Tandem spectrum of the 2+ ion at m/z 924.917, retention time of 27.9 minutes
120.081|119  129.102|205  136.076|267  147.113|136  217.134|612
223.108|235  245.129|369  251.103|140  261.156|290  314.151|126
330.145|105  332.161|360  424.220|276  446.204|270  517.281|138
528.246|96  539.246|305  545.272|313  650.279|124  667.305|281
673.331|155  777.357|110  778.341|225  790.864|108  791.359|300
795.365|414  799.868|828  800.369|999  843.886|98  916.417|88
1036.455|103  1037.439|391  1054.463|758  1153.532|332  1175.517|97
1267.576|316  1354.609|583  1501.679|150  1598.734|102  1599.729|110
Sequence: YSPFSNVQMQQDYNK (confidence 0.99)
Modified residues: none
Formula: C81H117N21O27S
Theoretical neutral mass: 1847.8148 Da
Explained intensity: 95%
Cleavages seen: 12 of 14
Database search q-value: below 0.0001
Order taken from the database: Y1-S2, Q8-M9
Fragment ions: Imm-F = 120.081, y1-H2O = 129.102, Imm-Y = 136.076, y1 = 147.113, int. PF-CO = 217.134, a2 = 223.108, int. PF = 245.129, b2 = 251.103, y2 = 261.156, int. SPF-H2O = 314.151, b3-H2O = 330.145, int. SPF = 332.161, y3 = 424.220, int. PFSN = 446.204, y4 = 539.246, int. PFSNV = 545.272, y5-NH3 = 650.279, y5 = 667.305, int. PFSNVQ = 673.331, b7-H2O = 777.357, b7-NH3 = 778.341, y13-H2O++ = 790.864, y13-NH3++ = 791.359, b7 = 795.365, y13++ = 799.868, y13++ isotope = 800.369, b9-H2O = 1036.455, b9-NH3 = 1037.439, b9 = 1054.463, y9 = 1153.532, y10 = 1267.576, y11 = 1354.609, y12 = 1501.679, y13 = 1598.734, y13 isotope = 1599.729

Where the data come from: Species listed for the study: Cellulophaga lytica and Pseudosulfitobacter pseudonitzschiae. Proteolytic enzyme: trypsin. How were the spectra acquired? On Orbitrap Exploris 480, using HCD.